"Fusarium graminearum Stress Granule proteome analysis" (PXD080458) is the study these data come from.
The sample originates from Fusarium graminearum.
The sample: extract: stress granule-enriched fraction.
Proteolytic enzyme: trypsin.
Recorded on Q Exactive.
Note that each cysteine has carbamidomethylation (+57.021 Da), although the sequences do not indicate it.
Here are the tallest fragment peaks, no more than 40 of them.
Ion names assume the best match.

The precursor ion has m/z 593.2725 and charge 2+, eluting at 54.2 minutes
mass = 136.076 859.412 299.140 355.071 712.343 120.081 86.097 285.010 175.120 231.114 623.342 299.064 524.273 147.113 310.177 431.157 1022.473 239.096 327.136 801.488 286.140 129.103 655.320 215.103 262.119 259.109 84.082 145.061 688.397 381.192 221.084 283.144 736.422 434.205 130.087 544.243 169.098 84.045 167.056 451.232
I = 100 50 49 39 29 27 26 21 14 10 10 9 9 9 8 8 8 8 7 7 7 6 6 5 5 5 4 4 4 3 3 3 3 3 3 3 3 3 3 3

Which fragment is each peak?
175.120 y1 +R, 451.232 y3 +FE, 655.320 y5 +GF, 712.343 y6 +G, 859.412 y7 +F, 1022.473 y8 +Y, 327.136 b2 +YY, 434.205 y3-NH3, 299.140 a2, 262.119 internal-FGG, 84.045 E-H2O immonium, 120.081 F immonium, 136.076 Y immonium

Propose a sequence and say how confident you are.
YYFGGFFER, near certain